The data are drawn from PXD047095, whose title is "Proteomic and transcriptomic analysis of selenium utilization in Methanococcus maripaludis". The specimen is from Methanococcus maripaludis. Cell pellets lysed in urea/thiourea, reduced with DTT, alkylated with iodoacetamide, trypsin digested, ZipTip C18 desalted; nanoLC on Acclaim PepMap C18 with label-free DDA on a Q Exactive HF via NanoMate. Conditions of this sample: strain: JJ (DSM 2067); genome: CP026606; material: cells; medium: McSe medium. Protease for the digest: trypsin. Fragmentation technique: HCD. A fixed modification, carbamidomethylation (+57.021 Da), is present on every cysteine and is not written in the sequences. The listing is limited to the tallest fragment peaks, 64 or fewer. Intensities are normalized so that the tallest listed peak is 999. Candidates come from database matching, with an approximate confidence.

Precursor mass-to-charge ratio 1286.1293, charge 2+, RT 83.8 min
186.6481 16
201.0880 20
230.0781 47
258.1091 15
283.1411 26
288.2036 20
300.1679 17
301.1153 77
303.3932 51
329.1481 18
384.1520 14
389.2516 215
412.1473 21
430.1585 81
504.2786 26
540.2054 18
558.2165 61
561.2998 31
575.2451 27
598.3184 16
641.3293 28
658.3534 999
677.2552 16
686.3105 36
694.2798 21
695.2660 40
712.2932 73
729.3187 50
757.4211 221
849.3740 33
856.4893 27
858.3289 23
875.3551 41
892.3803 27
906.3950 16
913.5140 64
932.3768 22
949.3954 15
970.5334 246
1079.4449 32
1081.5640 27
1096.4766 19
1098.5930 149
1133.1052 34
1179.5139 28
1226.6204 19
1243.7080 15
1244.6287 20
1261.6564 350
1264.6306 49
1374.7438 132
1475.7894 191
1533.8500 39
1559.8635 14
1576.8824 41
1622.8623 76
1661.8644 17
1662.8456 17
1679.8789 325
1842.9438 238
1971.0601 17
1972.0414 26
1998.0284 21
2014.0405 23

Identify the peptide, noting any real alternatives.
1. NDAEQK[+43.0058]YGFTIYQGGVVPGDTLR: very likely

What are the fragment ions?
- 201.0880: internal-AE
- 230.0781: b2
- 258.1091: internal-EQ
- 288.2036: y2
- 300.1679: internal-QK[+43.0058]
- 301.1153: b3
- 329.1481: internal-AEQ
- 389.2516: y3
- 412.1473: b4-18
- 430.1585: b4
- 504.2786: y4
- 540.2054: b5-18
- 558.2165: b5
- 561.2998: y5
- 641.3293: y6-17
- 658.3534: y6
- 712.2932: b6-17
- 729.3187: b6
- 757.4211: y7
- 856.4893: y8
- 875.3551: b7-17
- 892.3803: b7
- 913.5140: y9
- 932.3768: b8-17
- 949.3954: b8
- 970.5334: y10
- 1079.4449: b9-17
- 1081.5640: y11-17
- 1096.4766: b9
- 1098.5930: y11
- 1179.5139: b10-18
- 1244.6287: y12-17
- 1261.6564: y12
- 1374.7438: y13
- 1475.7894: y14
- 1622.8623: y15
- 1661.8644: y16-18
- 1662.8456: y16-17
- 1679.8789: y16
- 1842.9438: y17
- 2014.0405: y18

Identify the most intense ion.
At m/z 658.3534 the ion is y6, which denotes the last 6 residues (PGDTLR), charge 1+.

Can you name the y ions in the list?
y2, y3, y4, y5, y6, y7, y8, y9, y10, y11, y12, y13, y14, y15, y16, y17 and y18.

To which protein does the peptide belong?
Alanine--tRNA ligase (alaS, P61710), residues 666 to 688.